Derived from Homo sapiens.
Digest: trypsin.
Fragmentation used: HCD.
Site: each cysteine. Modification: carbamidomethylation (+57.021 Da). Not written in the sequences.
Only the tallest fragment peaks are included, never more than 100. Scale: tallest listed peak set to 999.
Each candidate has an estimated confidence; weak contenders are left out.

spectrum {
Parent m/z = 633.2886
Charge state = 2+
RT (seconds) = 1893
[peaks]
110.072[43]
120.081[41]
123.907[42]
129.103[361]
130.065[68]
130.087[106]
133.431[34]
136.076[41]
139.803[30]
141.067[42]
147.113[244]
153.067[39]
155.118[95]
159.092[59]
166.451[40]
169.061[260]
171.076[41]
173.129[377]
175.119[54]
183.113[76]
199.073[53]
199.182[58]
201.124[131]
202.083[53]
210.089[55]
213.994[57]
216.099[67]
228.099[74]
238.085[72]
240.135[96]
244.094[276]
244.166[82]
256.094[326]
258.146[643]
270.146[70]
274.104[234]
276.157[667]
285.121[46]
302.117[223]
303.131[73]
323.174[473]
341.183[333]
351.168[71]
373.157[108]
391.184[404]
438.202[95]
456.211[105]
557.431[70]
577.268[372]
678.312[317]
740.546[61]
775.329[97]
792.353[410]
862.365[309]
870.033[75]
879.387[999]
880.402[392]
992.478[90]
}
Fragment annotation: y1 +K = 147.113, y2 +E = 276.157, y3 +N[+0.9840] = 391.184, y4 +W = 577.268, y5 +T = 678.312, y6 +N = 792.353, y7 +S = 879.387, y8 +L = 992.478, b3 +EGS = 274.104, y1-H2O = 129.103, y1-NH3 = 130.087, y2-H2O = 258.146, y6-NH3 = 775.329, y7-NH3 = 862.365, b2-H2O = 169.061, b3-H2O = 256.094, b5-H2O = 456.211, int(SL-CO) = 173.129, int(SL-H2O) = 183.113, int(SL) = 201.124, int(SN) = 202.083, int(NT) = 216.099, int(SNT-H2O) = 285.121, int(WN[+0.9840]) = 302.117, int(SNT) = 303.131, immonium W = 159.092
Ranked matches:
- EGSLSNTWN[+0.9840]EK | 99%
PTMs: deamidation on N9
Theoretical neutral mass: 1264.5572 Da
Explained intensity: 69%
Backbone bonds with an ion: 8 of 10
Protein: Protein lin-9 homolog (LIN9, Q5TKA1)
Residues: 22-32
Order not shown by the fragments: E1-S3